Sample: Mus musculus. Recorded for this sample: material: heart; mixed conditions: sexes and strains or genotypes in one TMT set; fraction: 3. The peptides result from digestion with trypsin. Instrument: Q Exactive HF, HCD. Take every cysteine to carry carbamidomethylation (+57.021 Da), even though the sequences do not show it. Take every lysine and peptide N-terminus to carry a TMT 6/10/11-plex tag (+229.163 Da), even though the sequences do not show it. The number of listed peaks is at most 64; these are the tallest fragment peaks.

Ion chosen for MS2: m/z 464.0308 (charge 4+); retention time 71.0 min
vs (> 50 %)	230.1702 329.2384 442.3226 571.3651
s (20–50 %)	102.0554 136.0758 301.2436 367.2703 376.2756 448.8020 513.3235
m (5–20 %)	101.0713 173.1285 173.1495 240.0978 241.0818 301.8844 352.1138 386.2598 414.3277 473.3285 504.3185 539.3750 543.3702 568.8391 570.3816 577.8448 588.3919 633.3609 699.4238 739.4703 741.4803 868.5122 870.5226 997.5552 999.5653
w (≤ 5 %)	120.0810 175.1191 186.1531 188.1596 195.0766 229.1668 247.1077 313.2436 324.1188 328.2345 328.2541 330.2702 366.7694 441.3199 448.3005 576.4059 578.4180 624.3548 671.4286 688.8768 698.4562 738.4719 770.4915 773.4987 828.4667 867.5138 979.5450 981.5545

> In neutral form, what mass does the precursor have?
(m/z − 1.00728) × 4 = 1852.094 Da.

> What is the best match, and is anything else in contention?
1. VLEQEEYKK (99%)

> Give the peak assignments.
376.28 -> y1, 367.27 -> y2 2+, 448.80 -> y3 2+, 513.32 -> y4 2+, 577.84 -> y5 2+, 329.24 -> b1, 442.32 -> b2, 571.37 -> b3, 699.42 -> b4, 828.47 -> b5, 504.32 -> y4-H2O 2+, 568.84 -> y5-H2O 2+, 633.36 -> y6-NH3 2+, 301.24 -> a1, 414.33 -> a2, 543.37 -> a3, 671.43 -> a4, 101.07 -> Imm-Q, 102.06 -> Imm-E, 136.08 -> Imm-Y, 230.17 -> whole tag

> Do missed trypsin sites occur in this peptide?
1 missed: after K8.

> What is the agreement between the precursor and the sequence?
Theoretical m/z = 464.0301, thus error = +1.4 ppm.

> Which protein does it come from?
Myosin-2 (Myh2, G3UW82), residues 498 to 506; it is shared, with other genes numbering 7.